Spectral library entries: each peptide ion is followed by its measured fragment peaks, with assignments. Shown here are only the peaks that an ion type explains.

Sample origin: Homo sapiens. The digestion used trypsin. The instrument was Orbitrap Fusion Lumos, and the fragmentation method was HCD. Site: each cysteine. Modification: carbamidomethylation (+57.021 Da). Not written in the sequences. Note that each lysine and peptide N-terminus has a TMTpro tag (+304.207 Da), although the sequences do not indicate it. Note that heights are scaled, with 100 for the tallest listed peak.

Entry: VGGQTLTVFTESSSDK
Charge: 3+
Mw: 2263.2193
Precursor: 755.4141
mz: [120.081,305.214,404.283,451.321,566.348,646.385,653.380,729.423,740.412,747.433,809.433,827.444,860.517,943.553,956.486,961.565,1042.621,1057.534,1060.632,1204.600,1207.702]
ab: [27.76,24.59,30.59,84.18,52.92,75.72,78.11,19.19,59.66,78.52,24.99,100.00,34.88,95.50,38.24,92.29,54.50,35.61,45.71,48.63,17.76]
assignment: ["F immonium","cleaved tag","b1","y1","y2","b4","y3","b5-18","y4","b5","y5-18","y5","b6","b7-18","y6","b7","b8-18","y7","b8","y8","b9"]
Posterior probability: 99%

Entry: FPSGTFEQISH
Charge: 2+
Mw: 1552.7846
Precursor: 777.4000
mz: [110.072,120.081,156.077,225.098,243.109,277.118,305.215,356.193,424.289,452.284,467.225,619.272,636.369,693.390,794.438,913.511,941.506,1042.553,1070.547,1102.515,1170.611,1198.606,1311.689]
ab: [31.62,32.42,100.00,34.23,76.61,13.02,12.06,14.89,22.57,80.03,5.97,11.46,12.10,11.88,52.54,6.86,28.74,6.48,51.03,25.02,9.80,61.57,18.19]
assignment: ["H immonium","F immonium","y1","y2-18","y2","internal FE","cleaved tag","y3","a1","b1","y4-17","internal PSGTFE","b3","b4","b5","a6","b6","a7","b7","y10","a8","b8","b9"]
Posterior probability: 99%

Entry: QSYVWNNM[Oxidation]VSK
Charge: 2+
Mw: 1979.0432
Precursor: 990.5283
mz: [305.214,433.273,451.320,520.304,538.352,637.420,655.372,683.369,754.443,782.436,948.543,958.530,968.515,982.013,1082.558,1134.623,1198.615]
ab: [17.54,22.60,23.91,11.23,26.86,10.57,15.23,30.69,10.12,56.20,9.76,100.00,13.32,10.51,11.87,18.27,10.80]
assignment: ["cleaved tag","b1","y1","b2","y2","y3","a3","b3","a4","b4","y6-64","precursor-64^2+","b5","precursor-17^2+","b6","y7-64","y7"]
Posterior probability: 99%